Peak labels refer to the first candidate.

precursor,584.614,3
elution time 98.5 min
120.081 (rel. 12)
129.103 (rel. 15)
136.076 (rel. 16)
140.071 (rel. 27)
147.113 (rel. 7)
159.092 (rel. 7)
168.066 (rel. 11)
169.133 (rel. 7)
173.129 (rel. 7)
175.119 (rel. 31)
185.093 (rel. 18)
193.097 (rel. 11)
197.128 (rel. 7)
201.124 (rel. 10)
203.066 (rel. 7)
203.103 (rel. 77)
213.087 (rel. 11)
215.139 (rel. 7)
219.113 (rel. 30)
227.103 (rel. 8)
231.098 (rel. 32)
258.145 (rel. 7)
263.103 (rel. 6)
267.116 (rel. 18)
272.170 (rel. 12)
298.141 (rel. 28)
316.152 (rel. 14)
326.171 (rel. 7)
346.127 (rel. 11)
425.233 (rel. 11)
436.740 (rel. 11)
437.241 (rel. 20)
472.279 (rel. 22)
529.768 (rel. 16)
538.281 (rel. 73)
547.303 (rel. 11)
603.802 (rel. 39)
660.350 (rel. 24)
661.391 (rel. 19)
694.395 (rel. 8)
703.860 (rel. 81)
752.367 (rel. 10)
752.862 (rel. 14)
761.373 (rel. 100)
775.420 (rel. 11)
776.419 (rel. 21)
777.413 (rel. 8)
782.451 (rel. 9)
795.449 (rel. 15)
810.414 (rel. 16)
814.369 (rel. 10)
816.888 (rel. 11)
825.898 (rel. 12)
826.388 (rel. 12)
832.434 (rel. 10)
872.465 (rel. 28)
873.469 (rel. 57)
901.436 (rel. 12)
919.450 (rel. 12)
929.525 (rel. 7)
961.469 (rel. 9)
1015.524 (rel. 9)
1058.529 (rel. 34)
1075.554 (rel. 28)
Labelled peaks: 175.12 y1, 425.23 y6²⁺, 1075.55 y8, 538.28 y8²⁺, 603.80 y9²⁺, 660.35 y10²⁺, 703.86 y11²⁺, 761.37 y12²⁺, 825.90 y13²⁺, 231.10 b2, 346.13 b3, 832.43 y6-NH3, 961.47 y7-NH3, 1058.53 y8-NH3, 529.77 y8-NH3²⁺, 752.37 y12-H2O²⁺, 752.86 y12-NH3²⁺, 816.89 y13-H2O²⁺, 213.09 b2-H2O, 203.10 a2, 173.13 internal-SL-CO, 201.12 internal-SL, 203.07 internal-DS, 227.10 internal-PE, 298.14 internal-DSL-H2O, 316.15 internal-DSL, 120.08 immonium F
Possible identities:
- TEDSLMPEEEFLRR - almost certain, 99%
Mods: none
Formula: C74H118N20O27S
Calculated mass: 1750.8196 Da
Share of listed intensity explained: 57%
Backbone bonds with an ion: 8 of 13
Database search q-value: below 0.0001
Protein match: Splicing factor 3A subunit 1 (SF3A1, Q15459)
Location: 687-700
Protein's organism: Homo sapiens
Order not fixed by the main ion series: P7-E8, E9-R13

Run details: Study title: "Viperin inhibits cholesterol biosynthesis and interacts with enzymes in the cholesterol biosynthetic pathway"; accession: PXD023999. Species: Homo sapiens. The study asks how the antiviral protein viperin affects cholesterol biosynthesis and which proteins it binds. FLAG-tagged viperin or empty vector was expressed in HEK293T cells, and anti-FLAG immunoprecipitates were analysed by label-free proteomics in triplicate to define the viperin interactome. The sample: strain: HEK293T; material: cells; genotype: 3x-FLAG-viperin overexpression; treatment: anti-FLAG pull-down; extract: anti-FLAG immunoprecipitation. The proteins underwent trypsin digestion. Instrument used: Orbitrap Fusion. Fragmentation used: HCD.